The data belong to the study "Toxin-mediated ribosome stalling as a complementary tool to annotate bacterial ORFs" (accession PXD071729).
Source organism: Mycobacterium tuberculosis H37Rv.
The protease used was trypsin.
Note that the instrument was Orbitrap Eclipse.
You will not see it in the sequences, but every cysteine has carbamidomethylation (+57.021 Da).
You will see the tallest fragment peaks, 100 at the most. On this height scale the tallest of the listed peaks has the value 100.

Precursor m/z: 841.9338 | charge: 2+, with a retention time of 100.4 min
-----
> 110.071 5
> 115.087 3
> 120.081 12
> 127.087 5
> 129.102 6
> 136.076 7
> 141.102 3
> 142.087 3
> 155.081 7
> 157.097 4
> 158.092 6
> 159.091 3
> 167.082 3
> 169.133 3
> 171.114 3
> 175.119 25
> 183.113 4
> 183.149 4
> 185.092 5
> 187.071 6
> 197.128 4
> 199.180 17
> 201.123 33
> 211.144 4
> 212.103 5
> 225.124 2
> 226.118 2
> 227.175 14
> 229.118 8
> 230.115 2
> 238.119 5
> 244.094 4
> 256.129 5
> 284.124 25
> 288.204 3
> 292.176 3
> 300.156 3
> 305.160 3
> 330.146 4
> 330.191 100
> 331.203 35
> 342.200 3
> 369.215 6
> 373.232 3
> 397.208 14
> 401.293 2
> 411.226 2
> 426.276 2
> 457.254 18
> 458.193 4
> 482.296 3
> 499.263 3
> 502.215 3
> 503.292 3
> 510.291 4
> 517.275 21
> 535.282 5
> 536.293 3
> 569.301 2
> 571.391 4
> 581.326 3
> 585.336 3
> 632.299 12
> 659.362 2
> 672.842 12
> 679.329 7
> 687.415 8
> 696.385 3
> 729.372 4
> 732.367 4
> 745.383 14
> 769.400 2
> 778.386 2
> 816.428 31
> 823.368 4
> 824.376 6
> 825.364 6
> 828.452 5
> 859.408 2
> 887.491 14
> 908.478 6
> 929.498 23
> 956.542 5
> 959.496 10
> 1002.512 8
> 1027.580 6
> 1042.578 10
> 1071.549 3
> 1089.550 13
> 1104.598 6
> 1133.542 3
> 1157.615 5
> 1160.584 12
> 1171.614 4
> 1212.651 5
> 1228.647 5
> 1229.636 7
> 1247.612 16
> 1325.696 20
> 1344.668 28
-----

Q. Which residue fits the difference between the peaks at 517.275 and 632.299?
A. The gap amounts to 115.024; the matching residue is aspartate (D) at residue mass 115.027.

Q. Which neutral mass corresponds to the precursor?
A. The m/z less the proton mass (1.00728), all multiplied by 2, is 1681.853 Da.

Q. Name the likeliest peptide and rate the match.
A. DIEPGELLAIDADGVR (high)

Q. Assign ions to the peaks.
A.
ion	m/z
y1-NH3	158.092
y1	175.119
a2	201.123
b2	229.118
ADG internal	244.094
EPG internal	284.124
GEL internal	300.156
y3	331.203
IEPG internal	397.208
y5-H2O	499.263
PGELL internal	510.291
y5	517.275
PGELLA internal	581.326
y6	632.299
y7	745.383
y8	816.428
y9	929.498
y10	1042.578
y11	1171.614
y12	1228.647
y13	1325.696
Likely co-fragmented peptide: LLLPSASDAESALLQR, charge 2, m/z 842.47; its peaks: b2 227.175, y6 687.415, y8 887.491, y9 1002.512, y10 1089.550, y11 1160.584, y12 1247.612, y13 1344.668